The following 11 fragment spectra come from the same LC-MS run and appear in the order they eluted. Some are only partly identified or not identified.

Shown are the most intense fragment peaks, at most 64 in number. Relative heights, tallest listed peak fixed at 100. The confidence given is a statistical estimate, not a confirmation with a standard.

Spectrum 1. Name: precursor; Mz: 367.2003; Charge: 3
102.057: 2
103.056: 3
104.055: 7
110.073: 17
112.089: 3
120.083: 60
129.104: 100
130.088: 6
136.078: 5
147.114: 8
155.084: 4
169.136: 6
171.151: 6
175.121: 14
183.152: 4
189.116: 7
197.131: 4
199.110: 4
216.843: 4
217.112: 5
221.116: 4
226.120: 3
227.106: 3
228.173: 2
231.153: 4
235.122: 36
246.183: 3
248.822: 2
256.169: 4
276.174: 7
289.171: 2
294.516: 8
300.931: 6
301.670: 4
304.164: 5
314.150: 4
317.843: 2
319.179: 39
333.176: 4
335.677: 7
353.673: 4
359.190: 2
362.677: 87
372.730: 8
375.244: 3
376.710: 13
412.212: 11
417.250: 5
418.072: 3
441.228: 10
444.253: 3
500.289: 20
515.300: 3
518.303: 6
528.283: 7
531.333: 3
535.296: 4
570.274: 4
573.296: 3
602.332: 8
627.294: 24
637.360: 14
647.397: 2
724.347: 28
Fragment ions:
175.121: y1 +R
304.164: y2 +E
441.228: y3 +H
221.116: y3^2
570.274: y4 +E
627.294: y5 +G
314.150: y5^2
724.347: y6 +P
362.677: y6^2
412.212: y7^2 +V
317.843: y8^3 +K
276.174: b2 +FK
375.244: b3 +V
353.673: y6-H2O^2
155.084: PG internal
169.136: VP-CO internal
197.131: VP internal
228.173: KV internal
102.057: imm E
110.073: imm H
112.089: imm R-NH3
120.083: imm F
Call: FKVPGEHER via the M+1 peak
Conf.: 99%
Close rivals: nothing close

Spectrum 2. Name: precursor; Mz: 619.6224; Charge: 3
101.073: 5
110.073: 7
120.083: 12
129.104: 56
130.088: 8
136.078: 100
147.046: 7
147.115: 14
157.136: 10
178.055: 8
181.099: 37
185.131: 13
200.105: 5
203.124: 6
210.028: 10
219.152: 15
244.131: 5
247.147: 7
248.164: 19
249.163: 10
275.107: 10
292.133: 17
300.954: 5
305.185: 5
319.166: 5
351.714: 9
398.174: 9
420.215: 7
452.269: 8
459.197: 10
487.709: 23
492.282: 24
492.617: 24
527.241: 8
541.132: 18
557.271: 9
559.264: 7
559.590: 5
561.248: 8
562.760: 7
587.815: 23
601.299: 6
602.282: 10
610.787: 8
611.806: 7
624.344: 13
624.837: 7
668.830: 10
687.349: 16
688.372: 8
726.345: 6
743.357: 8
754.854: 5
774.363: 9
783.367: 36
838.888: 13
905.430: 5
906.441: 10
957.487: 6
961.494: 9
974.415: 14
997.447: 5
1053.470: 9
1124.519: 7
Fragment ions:
147.115: y1 +K
248.164: y2 +T
420.215: y4 +GD
557.271: y5 +H
743.357: y6 +W
957.487: y8 +TI
611.806: y11^2 +AGH
668.830: y12^2 +N
726.345: y13^2 +N(+0.98)
754.854: y14^2 +G
783.367: y15^2 +G
292.133: b2 +YQ
129.104: y1-H2O
130.088: y1-NH3
774.363: y15-H2O^2
838.888: y16-NH3^2
275.107: b2-NH3
101.073: imm Q
110.073: imm H
136.078: imm Y
Call: YQGGN(+0.98)NAGHTIWHGDTK
Conf.: 85%
Close rivals: YQGGNN(+0.98)AGHTIWHGDTK (confidence 10%)
Too few site-determining ions to place the modification firmly.

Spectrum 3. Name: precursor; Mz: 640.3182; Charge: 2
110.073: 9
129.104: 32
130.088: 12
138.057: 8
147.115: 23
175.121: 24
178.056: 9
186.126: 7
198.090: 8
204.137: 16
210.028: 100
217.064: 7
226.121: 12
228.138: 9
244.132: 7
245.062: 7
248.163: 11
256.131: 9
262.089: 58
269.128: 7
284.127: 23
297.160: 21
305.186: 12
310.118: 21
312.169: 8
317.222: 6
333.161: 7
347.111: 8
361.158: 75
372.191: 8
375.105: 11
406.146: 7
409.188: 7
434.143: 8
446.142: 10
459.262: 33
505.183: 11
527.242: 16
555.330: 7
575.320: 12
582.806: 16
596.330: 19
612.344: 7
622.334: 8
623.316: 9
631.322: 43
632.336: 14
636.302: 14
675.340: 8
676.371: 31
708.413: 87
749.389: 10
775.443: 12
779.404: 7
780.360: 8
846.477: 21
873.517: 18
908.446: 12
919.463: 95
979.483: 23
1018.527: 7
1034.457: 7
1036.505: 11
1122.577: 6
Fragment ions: none
Call: none found

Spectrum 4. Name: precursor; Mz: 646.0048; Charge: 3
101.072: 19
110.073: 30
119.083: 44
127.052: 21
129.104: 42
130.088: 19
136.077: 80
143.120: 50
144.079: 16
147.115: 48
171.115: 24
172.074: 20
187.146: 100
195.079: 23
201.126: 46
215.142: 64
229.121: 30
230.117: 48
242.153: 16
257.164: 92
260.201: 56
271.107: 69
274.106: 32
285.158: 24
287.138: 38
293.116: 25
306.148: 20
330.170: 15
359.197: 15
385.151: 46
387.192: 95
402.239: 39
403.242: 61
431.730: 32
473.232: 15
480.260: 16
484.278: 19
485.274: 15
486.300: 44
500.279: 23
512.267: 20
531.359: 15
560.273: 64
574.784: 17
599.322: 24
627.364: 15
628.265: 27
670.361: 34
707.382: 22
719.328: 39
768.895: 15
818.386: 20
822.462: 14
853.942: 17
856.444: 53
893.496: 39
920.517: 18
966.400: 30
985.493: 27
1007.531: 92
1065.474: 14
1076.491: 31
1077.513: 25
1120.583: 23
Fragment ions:
147.115: y1 +K
260.201: y2 +I
486.300: y4 +PE
822.462: y7 +QAH
893.496: y8 +A
768.895: y14^2
853.942: y16^2 +GL
230.117: b2 +TQ
287.138: b3 +G
129.104: y1-H2O
130.088: y1-NH3
101.072: imm Q
110.073: imm H
Call: TQGLN(+0.98)TAENIAQAHPEIK
Conf.: 55%
Close rivals: TQGLNTAEN(+0.98)IAQAHPEIK (confidence 30%); none of these (confidence 15%)
Too few site-determining ions to place the modification firmly.

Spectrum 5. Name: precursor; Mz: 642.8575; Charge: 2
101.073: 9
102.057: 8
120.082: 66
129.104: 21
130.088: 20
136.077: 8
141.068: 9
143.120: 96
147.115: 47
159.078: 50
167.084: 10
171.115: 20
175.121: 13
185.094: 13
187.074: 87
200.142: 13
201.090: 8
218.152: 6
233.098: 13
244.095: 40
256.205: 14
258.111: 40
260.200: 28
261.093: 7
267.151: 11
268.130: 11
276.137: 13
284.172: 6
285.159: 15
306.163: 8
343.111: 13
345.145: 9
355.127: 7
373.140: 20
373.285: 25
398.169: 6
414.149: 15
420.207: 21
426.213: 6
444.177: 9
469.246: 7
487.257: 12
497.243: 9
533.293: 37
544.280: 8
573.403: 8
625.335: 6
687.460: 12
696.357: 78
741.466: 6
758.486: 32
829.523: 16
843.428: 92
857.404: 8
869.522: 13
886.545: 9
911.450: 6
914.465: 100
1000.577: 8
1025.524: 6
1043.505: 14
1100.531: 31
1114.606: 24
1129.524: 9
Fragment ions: none
Call: none found

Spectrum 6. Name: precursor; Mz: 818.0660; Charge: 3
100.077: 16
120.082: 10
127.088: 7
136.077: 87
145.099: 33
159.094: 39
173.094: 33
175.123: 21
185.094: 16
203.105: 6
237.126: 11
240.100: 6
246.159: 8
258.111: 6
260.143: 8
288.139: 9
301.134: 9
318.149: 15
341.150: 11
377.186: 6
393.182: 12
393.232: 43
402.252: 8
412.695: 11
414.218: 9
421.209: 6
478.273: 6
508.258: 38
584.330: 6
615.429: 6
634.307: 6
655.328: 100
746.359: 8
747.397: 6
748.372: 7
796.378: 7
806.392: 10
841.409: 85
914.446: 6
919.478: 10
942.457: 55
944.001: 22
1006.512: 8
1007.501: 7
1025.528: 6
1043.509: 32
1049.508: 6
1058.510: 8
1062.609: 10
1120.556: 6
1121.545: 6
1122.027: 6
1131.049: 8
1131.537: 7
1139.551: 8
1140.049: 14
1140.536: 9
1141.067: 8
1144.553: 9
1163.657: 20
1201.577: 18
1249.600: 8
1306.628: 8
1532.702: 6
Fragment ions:
175.123: y1 +R
246.159: y2 +A
393.232: y3 +F
508.258: y4 +D
655.328: y5 +F
841.409: y6 +W
421.209: y6^2
942.457: y7 +T
1043.509: y8 +T
1144.553: y9 +T
1201.577: y10 +G
412.695: y6-NH3^2
185.094: TT-H2O internal
203.105: TT internal
260.143: TW-CO internal
288.139: TW internal
301.134: YH internal
414.218: YHL internal
120.082: imm F
136.077: imm Y
159.094: imm W
Call: ANYGVYHLSNEGTTTWFDFAR via the M+3 peak
Conf.: 70%
Close rivals: AN(+0.98)YGVYHLSNEGTTTWFDFAR via the M+2 peak (confidence 10%); ANYGVYHLSN(+0.98)EGTTTWFDFAR via the M+2 peak (confidence 10%)
Either deamidation, or the instrument picked a heavier isotope.

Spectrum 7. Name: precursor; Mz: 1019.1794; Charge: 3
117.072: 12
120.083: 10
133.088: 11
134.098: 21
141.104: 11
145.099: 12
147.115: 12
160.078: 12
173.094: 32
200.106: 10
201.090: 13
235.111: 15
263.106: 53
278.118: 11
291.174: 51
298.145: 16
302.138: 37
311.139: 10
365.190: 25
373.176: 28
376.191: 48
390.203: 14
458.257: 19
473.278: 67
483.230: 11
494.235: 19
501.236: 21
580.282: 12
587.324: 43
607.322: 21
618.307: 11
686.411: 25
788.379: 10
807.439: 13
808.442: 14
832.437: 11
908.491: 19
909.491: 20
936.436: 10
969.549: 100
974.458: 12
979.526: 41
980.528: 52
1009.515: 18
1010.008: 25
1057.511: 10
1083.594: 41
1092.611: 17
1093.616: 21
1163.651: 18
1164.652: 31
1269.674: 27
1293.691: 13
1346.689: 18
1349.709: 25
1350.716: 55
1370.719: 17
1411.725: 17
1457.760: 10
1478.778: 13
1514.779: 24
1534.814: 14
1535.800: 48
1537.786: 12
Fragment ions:
458.257: y3 +PWR
788.379: y6 +QSD
974.458: y7 +W
1411.725: y11
1346.689: b11
1514.779: b13 +PA
Call: TLVIYNHYDVQPAEPLNLWQSDPWR via the M+1 peak
Conf.: 35%
Close rivals: TLVIYNHYDVQPAEPLN(+0.98)LWQSDPWR (confidence 10%); none of these (confidence 55%)
Either deamidation, or the instrument picked a heavier isotope.

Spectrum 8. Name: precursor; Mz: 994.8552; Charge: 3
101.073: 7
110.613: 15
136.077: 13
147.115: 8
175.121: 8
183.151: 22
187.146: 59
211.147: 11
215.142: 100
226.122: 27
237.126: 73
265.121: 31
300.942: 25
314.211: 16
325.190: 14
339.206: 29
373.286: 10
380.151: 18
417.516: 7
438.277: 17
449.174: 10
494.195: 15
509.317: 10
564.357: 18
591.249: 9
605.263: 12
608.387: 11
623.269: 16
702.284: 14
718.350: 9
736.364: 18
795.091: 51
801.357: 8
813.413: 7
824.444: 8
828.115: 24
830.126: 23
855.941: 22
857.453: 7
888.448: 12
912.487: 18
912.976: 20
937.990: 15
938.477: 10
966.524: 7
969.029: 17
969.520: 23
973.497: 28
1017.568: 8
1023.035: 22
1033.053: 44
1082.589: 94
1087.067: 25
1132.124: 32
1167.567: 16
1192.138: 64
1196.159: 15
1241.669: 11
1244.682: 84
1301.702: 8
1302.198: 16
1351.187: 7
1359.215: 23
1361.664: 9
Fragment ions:
175.121: y1 +R
564.357: y4 +YLL
966.524: y7 +RMD
855.941: y14^2
912.487: y15^2 +I
969.029: y16^2 +L
1033.053: y17^2 +Q
1082.589: y18^2 +V
1132.124: y19^2 +V
1196.159: y20^2 +Q
1244.682: y21^2 +P
1301.702: y22^2 +N
1359.215: y23^2 +D
265.121: b2 +TY
380.151: b3 +D
494.195: b4 +N
591.249: b5 +P
702.284: b6-NH3
801.357: b7-NH3
237.126: a2
314.211: LIS internal
325.190: PQV internal
101.073: imm Q
136.077: imm Y
1302.198: y22^2+i
Call: TYDNPQVVQLISSQLDVDRMDYLLR via the M+1 peak
Conf.: 99%
Close rivals: nothing close

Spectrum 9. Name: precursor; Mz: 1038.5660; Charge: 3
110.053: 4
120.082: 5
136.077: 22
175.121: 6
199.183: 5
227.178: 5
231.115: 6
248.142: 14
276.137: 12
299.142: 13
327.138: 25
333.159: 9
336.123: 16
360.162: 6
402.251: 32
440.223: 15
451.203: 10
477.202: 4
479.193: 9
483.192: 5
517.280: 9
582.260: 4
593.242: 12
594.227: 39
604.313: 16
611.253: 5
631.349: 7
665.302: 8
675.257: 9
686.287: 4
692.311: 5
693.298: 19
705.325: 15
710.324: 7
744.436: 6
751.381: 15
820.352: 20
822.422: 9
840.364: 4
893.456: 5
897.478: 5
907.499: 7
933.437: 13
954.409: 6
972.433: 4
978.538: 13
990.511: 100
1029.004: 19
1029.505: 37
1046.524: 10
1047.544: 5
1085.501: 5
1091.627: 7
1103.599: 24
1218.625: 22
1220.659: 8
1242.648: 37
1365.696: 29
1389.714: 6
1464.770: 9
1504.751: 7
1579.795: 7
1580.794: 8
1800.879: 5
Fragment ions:
631.349: y6
744.436: y7 +L
907.499: y8 +Y
978.538: y9 +A
1091.627: y10 +I
227.178: b2 +LL
1103.599: b20^2
199.183: a2
120.082: imm F
136.077: imm Y
Call: LLAQQVGTHVLQDFDEVQIAYLANDALK via the M+1 peak
Conf.: 60%
Close rivals: none of these (confidence 40%)

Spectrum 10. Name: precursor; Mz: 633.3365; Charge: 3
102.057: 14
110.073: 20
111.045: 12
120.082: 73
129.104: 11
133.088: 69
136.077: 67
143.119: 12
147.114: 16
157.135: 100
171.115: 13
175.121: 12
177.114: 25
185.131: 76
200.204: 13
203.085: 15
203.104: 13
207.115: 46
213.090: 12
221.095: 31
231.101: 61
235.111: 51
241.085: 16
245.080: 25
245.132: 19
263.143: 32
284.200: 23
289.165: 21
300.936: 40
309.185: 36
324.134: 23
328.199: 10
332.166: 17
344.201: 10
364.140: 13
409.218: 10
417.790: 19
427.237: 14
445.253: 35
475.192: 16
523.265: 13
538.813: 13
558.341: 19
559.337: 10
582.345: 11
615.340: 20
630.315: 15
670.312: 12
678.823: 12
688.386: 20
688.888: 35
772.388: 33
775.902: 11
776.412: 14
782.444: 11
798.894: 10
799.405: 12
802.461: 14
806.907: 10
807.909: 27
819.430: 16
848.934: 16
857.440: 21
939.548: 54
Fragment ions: none
Call: unknown

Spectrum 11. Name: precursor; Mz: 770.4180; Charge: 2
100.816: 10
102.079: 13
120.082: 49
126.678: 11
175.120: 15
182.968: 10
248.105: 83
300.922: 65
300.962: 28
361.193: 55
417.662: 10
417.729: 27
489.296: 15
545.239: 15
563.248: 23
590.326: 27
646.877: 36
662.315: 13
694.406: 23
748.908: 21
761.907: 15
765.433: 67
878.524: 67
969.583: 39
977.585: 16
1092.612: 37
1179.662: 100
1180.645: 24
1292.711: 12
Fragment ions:
175.120: y1 +R
765.433: y6
878.524: y7 +I
977.585: y8 +V
489.296: y8^2
1092.612: y9 +D
590.326: y10^2 +S
646.877: y11^2 +L
248.105: b2 +(+43.01)-GF
361.193: b3 +L
563.248: b5 +SD
662.315: b6 +V
545.239: b5-H2O
761.907: prec-NH3^2
120.082: imm F
Call: (+43.01)-GFLSDVIAEVYKR
Conf.: 85%
Close rivals: none of these (confidence 15%)

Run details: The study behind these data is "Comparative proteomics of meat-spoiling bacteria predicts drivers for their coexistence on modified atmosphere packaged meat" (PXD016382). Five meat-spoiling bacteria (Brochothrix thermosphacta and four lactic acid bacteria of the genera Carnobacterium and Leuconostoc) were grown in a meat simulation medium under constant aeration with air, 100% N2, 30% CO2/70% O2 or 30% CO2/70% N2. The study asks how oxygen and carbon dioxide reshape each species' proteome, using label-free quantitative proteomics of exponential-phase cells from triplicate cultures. The digestion used trypsin. Spectra were recorded on Q Exactive HF-X using HCD fragmentation.